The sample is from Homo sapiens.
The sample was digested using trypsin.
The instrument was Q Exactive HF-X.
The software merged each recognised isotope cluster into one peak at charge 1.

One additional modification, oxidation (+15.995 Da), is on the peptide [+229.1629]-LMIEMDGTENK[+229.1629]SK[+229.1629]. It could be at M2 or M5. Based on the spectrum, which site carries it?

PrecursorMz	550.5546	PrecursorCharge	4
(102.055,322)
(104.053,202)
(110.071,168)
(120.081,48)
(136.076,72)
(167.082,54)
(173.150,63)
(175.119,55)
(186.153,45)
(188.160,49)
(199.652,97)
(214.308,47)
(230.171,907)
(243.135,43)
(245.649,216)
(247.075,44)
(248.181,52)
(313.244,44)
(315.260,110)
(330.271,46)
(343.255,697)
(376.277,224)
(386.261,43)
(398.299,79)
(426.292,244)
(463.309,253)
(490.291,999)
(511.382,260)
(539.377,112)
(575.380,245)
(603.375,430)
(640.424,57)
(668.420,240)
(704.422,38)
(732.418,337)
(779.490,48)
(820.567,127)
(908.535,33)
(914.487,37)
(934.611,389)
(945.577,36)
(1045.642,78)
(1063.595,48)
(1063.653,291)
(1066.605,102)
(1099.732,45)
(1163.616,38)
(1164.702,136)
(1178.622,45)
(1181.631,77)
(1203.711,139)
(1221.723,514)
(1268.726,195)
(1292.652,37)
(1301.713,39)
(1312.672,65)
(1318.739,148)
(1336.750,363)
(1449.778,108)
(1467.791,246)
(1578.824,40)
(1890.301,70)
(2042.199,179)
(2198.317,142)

[+229.1629]-LM[+15.9949]IEMDGTENK[+229.1629]SK[+229.1629], modified at M2. ion(s): b2 at 490.291, b3 at 603.375 and b4 at 732.418 | fits: M2 | does not fit: M5.

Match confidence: 99%
Annotation: {"y1": 376.277, "y2": 463.309, "y3": 820.567, "y4": 934.611, "y5": 1063.653, "y6": 1164.702, "y7": 1221.723, "y8": 1336.750, "y9": 1467.791, "b1": 343.255, "b2": 490.291, "b3": 603.375, "b4": 732.418, "y5-H2O": 1045.642, "y7-H2O": 1203.711, "y8-H2O": 1318.739, "y9-H2O": 1449.778, "y10-H2O": 1578.824, "b2-CH4SO": 426.292, "b3-CH4SO": 539.377, "b4-CH4SO": 668.420, "b6-CH4SO": 914.487, "a1": 315.260, "a3": 575.380, "a4": 704.422, "internal IE": 243.135, "internal MD": 247.075, "immonium E": 102.055, "immonium M": 104.053, "cleaved tag": 230.171}